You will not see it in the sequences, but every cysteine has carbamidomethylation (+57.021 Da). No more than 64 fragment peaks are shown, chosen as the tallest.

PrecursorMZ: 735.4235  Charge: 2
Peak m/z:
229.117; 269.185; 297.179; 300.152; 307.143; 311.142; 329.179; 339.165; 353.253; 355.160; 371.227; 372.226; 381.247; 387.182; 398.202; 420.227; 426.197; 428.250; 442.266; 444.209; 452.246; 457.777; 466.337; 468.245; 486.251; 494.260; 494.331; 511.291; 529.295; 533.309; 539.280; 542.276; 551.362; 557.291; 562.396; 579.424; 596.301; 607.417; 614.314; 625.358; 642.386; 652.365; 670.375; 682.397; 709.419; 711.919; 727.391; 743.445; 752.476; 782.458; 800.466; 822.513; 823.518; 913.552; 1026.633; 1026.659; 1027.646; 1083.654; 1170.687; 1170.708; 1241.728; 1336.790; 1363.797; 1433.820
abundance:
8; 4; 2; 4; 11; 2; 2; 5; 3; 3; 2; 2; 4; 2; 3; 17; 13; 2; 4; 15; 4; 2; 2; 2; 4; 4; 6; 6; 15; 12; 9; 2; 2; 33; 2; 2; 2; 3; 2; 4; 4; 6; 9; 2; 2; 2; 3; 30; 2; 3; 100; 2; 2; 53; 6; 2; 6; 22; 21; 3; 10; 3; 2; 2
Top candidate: DIASGLIGPLIICK
Match probability: 0.99
Could also be: n/a
PTMs: only the fixed ones; Elemental formula: C66H116N16O19S; Bond coverage: 10 of 13; Measured neutral mass: 1468.832 Da; Order taken from the database: D1-I2, P9-L10, C13-K14
Explained peaks:
- 229.117: b2
- 300.152: b3
- 307.143: y2
- 329.179: int IASG
- 371.227: int SGLI
- 381.247: int LIGP
- 387.182: b4
- 420.227: y3
- 426.197: b5-H2O
- 444.209: b5
- 529.295: a6
- 533.309: y4
- 539.280: b6-H2O
- 557.291: b6
- 652.365: b7-H2O
- 670.375: b7
- 727.391: b8
- 743.445: y6
- 800.466: y7
- 913.552: y8
- 1026.633: y9
- 1083.654: y10
- 1170.687: y11
- 1241.728: y12
- 1336.790: y13-H2O

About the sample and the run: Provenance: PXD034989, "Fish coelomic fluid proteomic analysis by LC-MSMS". enzyme=trypsin. Tandem mass spectra were obtained on timsTOF Pro.